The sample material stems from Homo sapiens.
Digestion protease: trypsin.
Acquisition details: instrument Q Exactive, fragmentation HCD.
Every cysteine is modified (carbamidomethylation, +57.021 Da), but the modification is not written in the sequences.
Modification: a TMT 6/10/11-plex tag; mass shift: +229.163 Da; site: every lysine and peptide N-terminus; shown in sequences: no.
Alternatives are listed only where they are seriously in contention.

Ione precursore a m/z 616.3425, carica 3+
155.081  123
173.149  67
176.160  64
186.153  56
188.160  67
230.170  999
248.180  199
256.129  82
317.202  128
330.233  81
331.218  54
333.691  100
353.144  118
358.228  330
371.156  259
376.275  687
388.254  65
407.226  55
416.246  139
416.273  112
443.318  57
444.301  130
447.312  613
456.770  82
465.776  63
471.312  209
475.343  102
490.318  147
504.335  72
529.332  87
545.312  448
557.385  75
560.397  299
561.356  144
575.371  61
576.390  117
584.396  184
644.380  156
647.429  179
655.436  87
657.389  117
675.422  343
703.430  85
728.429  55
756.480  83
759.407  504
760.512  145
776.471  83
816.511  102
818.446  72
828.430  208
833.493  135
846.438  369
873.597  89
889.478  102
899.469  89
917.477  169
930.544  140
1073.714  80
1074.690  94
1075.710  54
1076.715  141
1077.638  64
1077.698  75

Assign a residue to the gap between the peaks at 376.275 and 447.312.
Gap: 71.037 | Match: alanine (A) | Residue mass: 71.037

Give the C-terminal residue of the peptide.
Lysine [K].

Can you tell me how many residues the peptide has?
The peptide has 14 residues.

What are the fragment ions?
tag ion 230.170
y1 376.275
y2 447.312
b5 759.407
b3 545.312
b6 846.438
y4 675.422
y3 560.397
internal DSAP 371.156
b6-H2O 828.430
b7 917.477
b4 644.380
y7 930.544
y6 833.493
b1 317.202
internal PG 155.081
b2 416.273
a7 889.478
b7-H2O 899.469
y5 776.471
y7-H2O²⁺ 456.770
internal SAP 256.129
a6 818.446
y7²⁺ 465.776

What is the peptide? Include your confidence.
SVEVDSAPGTDLAK
Confidence: 0.99

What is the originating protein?
Keratin, type I cytoskeletal 19 (KRT19, P08727), residues 234 to 247.